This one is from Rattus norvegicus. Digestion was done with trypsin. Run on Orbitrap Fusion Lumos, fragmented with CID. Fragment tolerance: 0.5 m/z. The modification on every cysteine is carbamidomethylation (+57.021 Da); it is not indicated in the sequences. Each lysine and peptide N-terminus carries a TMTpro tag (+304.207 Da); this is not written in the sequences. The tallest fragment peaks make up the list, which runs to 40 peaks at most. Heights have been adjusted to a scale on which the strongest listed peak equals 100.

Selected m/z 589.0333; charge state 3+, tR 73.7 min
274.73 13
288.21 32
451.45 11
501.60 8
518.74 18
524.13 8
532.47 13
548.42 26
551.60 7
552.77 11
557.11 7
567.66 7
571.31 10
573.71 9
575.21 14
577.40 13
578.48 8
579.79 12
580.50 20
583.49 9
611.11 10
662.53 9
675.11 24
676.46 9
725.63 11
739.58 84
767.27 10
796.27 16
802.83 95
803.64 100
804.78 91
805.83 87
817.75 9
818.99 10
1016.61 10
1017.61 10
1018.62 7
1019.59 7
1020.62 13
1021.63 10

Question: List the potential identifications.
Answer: GKLELAQELR
Probability correct: 0.95

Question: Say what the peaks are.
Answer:
739.58  b8^2
288.21  y2
675.11  b7^2
518.74  b4^2
796.27  b9^2
575.21  b5^2
611.11  b6^2